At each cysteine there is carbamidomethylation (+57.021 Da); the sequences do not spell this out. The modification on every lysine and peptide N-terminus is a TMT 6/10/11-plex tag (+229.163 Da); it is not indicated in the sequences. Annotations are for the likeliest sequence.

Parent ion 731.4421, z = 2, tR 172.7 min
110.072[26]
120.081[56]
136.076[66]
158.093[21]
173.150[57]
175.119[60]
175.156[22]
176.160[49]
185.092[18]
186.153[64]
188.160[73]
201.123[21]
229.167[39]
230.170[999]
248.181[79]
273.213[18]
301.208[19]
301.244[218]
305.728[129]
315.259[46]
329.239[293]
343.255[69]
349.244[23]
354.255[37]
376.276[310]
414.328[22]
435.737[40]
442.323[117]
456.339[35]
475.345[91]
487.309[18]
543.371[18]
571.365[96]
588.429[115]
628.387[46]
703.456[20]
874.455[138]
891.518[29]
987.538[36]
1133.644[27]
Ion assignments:
y1 +K	376.276
y2 +V	475.345
y3 +I	588.429
y4 +D	703.456
y6 +GM	891.518
y8 +LE	1133.644
b1 +V	329.239
b2 +L	442.323
b3 +E	571.365
b4 +G	628.387
b6 +MD	874.455
b7 +I	987.538
a1	301.244
a2	414.328
a3	543.371
cleaved tag	230.170
Match: VLEGMDIVK, 65%; else VIEGMDIVK, 30%
I/L variants: identical fragment masses.

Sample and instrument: The sample was sourced from Emiliania huxleyi. The enzyme used for digestion was trypsin. Fragmentation was carried out by HCD, with Q Exactive HF as the instrument.